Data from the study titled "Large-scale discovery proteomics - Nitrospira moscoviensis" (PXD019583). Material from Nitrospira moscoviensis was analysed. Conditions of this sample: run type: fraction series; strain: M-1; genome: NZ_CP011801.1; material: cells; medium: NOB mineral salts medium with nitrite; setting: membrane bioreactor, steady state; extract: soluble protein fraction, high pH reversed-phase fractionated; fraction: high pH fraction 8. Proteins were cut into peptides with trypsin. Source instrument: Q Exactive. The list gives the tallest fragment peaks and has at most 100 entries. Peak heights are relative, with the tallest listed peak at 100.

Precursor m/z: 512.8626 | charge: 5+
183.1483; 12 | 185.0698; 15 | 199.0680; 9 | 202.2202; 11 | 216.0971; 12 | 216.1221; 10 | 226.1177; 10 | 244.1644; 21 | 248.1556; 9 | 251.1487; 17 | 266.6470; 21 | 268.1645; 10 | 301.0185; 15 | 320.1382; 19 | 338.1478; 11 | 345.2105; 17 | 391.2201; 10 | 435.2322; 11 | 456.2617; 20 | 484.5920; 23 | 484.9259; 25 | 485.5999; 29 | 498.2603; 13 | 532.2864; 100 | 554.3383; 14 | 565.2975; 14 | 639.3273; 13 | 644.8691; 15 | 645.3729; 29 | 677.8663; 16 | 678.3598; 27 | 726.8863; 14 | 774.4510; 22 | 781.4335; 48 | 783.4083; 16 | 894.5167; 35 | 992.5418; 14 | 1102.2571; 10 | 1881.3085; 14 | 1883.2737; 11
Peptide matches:
  NEVHPFASIGGPPQHLGYKGEPTK - fairly confident
PTMs: none
Formula: C116H174N32O34
Calculated monoisotopic mass: 2559.2870 Da
Mass error: -4.1 ppm
Matched intensity: 21%
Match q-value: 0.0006
Measured neutral mass: 2559.277 Da
Ion assignments: a2 216.0971, y2 248.1556, y3 345.2105, y13^3+ 484.5920, y13^3+ M+1 484.9259, b9^2+ 498.2603, y10^2+ 565.2975, y12^2+ 677.8663, y15^2+ 783.4083, y9 992.5418
Probable second peptide in the scan: VVRPSGQGLLPPYR, charge 3, m/z 513.63; its peaks: y3 435.2322, y4 532.2864, y5 645.3729, b8 781.4335, b9 894.5167